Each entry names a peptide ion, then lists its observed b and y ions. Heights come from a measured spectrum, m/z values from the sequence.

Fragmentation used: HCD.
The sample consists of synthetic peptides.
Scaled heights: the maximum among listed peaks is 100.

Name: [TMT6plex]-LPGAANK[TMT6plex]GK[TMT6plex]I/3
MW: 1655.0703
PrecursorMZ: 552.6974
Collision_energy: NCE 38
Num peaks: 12
343.254 65 b1+
452.323 2 y4++
489.360 1 y2+
509.345 6 y5++
544.863 4 y6++
546.381 7 y3+
555.855 2 b7++
568.366 2 b4+
580.382 5 y7++
608.893 6 y8++
639.403 1 b5+
657.419 100 y9++

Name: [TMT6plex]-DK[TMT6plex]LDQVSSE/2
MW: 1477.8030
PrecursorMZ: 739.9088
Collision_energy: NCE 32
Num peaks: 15
148.060 3 y1+
235.092 5 y2+
322.124 2 y3+
345.197 11 b1+
465.787 100 b4++
529.816 47 b5++
549.251 3 y5+
579.350 67 b6++
622.866 47 b7++
666.382 21 b8++
815.539 2 b3+
930.566 7 b4+
1058.625 3 b5+
1134.620 6 y8+
1157.693 2 b6+

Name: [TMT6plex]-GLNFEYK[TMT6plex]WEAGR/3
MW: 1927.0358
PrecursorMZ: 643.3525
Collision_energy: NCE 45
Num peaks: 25
175.119 84 y1+
232.140 19 y2+
287.192 67 b1+
303.178 80 y3+
400.276 45 b2+
432.220 20 y4+
488.282 2 y6++
514.319 100 b3+
569.814 9 y7++
618.299 32 y5+
655.879 20 b7++
661.387 38 b4+
707.869 2 y9++
748.919 3 b8++
764.891 3 y10++
790.430 64 b5+
813.440 3 b9++
821.433 3 y11++
877.469 3 b11++
953.493 23 b6+
975.557 5 y6+
1138.621 9 y7+
1267.663 5 y8+
1414.732 3 y9+
1528.775 2 y10+

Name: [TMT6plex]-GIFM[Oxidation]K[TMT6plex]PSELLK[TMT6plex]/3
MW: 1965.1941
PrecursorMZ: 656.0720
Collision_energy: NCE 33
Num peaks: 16
287.192 33 b1+
376.276 67 y1+
400.276 50 b2+
489.360 50 y2+
526.322 83 b5++
547.344 33 b3+
602.444 50 y3+
618.365 17 b7++
636.918 67 y7++
682.886 50 b8++
710.436 17 y8++
731.486 33 y4+
739.428 33 b9++
783.970 33 y9++
795.970 17 b10++
915.571 100 y6+

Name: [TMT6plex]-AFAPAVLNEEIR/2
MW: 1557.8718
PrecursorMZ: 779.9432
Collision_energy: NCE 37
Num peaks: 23
175.119 59 y1+
288.203 73 y2+
301.207 100 b1+
387.211 2 y6++
417.246 21 y3+
448.276 100 b2+
519.313 91 b3+
520.790 2 y9++
546.288 6 y4+
616.366 5 b4+
660.331 7 y5+
687.403 47 b5+
773.415 10 y6+
786.471 49 b6+
872.484 5 y7+
899.555 12 b7+
943.521 4 y8+
1013.598 3 b8+
1040.573 62 y9+
1111.611 21 y10+
1142.641 4 b9+
1258.679 22 y11+
1271.683 6 b10+

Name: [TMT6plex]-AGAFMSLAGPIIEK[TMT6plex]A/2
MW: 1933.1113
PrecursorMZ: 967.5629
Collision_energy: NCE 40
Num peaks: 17
301.207 36 b1+
358.229 48 b2+
429.266 79 b3+
447.313 60 y2+
576.334 100 b4+
689.440 35 y4+
707.375 53 b5+
794.407 90 b6+
899.576 23 y6+
907.491 38 b7+
956.598 30 y7+
978.528 33 b8+
1027.635 18 y8+
1035.549 38 b9+
1227.751 6 y10+
1245.686 5 b11+
1358.792 7 y11+

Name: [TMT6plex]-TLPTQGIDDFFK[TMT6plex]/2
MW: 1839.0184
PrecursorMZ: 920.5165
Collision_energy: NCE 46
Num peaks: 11
331.218 100 b1+
376.276 25 y1+
444.302 29 b2+
523.344 12 y2+
541.355 1 b3+
642.402 3 b4+
670.413 11 y3+
770.461 2 b5+
785.440 5 y4+
827.482 2 b6+
900.466 2 y5+

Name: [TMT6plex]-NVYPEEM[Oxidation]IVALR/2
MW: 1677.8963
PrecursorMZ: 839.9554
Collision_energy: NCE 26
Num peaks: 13
175.119 37 y1+
288.203 4 y2+
344.213 65 b1+
359.240 5 y3+
443.282 84 b2+
458.309 4 y4+
537.287 2 y9++
571.393 4 y5+
606.345 100 b3+
703.398 2 b4+
718.428 4 y6+
832.440 39 b5+
847.471 5 y7+

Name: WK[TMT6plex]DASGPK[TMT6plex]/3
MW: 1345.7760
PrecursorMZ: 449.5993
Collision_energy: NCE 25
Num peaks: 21
237.168 81 y2++
265.679 34 y3++
272.676 2 b2++
309.195 11 y4++
330.189 55 b3++
344.713 2 y5++
365.708 15 b4++
376.276 42 y1+
402.227 3 y6++
409.224 14 b5++
437.735 11 b6++
473.328 86 y2+
530.350 84 y3+
544.344 33 b2+
580.856 18 y7++
617.382 100 y4+
659.371 27 b3+
730.409 16 b4+
803.446 6 y6+
817.441 16 b5+
874.462 15 b6+

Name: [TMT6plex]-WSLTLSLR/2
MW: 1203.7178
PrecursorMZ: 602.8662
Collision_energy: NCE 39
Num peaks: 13
175.119 100 y1+
288.203 7 y2+
375.235 7 y3+
416.250 24 b1+
488.319 7 y4+
503.282 25 b2+
589.367 10 y5+
616.366 33 b3+
702.451 11 y6+
717.413 40 b4+
789.483 35 y7+
830.497 22 b5+
917.529 33 b6+

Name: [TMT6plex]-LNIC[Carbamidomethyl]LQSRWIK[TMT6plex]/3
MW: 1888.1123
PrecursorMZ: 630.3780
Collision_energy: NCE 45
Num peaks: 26
343.254 41 b1+
376.276 92 y1+
416.274 2 y4++
457.297 100 b2+
459.790 3 y5++
489.360 45 y2+
523.819 2 y6++
570.381 54 b3+
580.361 3 y7++
607.847 11 b8++
660.376 6 y8++
675.439 34 y3+
700.887 2 b9++
716.918 3 y9++
730.412 60 b4+
757.429 2 b10++
773.940 7 y10++
843.496 16 b5+
918.572 3 y5+
971.555 11 b6+
1046.631 4 y6+
1058.587 9 b7+
1159.715 4 y7+
1319.745 8 y8+
1432.830 3 y9+
1546.873 2 y10+

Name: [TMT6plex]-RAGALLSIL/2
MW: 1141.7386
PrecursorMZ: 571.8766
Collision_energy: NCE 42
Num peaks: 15
132.102 15 y1+
245.186 15 y2+
293.187 23 b4++
349.729 63 b5++
386.271 10 b1+
406.271 75 b6++
449.787 100 b7++
457.308 2 b2+
506.329 6 b8++
514.330 4 b3+
585.367 20 b4+
698.451 51 b5+
811.535 21 b6+
898.567 39 b7+
1011.651 1 b8+